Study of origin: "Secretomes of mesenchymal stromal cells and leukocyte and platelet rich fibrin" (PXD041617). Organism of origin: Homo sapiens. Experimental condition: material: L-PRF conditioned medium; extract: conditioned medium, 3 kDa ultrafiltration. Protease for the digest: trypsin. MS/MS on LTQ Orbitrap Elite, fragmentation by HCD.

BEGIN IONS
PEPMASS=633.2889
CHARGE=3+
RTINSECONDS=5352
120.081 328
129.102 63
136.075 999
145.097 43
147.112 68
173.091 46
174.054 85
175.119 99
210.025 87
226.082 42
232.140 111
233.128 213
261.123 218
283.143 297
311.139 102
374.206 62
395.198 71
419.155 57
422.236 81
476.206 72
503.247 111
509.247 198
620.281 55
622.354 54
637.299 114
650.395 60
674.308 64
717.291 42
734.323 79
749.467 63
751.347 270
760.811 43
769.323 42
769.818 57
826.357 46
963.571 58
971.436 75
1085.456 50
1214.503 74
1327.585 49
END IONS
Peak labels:
ion	m/z
y1	175.119
y2	232.140
y3	395.198
y4	509.247
y5	637.299
y6	751.347
y8	971.436
y9	1085.456
y10	1214.503
y11	1327.585
b2	311.139
y5-NH3	620.281
y6-NH3	734.323
a2	283.143
int PY-CO	233.128
int PY	261.123
int PYL	374.206
int PYLE	503.247
int PYLENG	674.308
Imm-F	120.081
Imm-Y	136.075
Potential peptides:
1. YFPYLENGYNQNYGR 99%
Formula: C88H116N22O26; Intensity explained: 77%; Cleavages seen: 11 of 14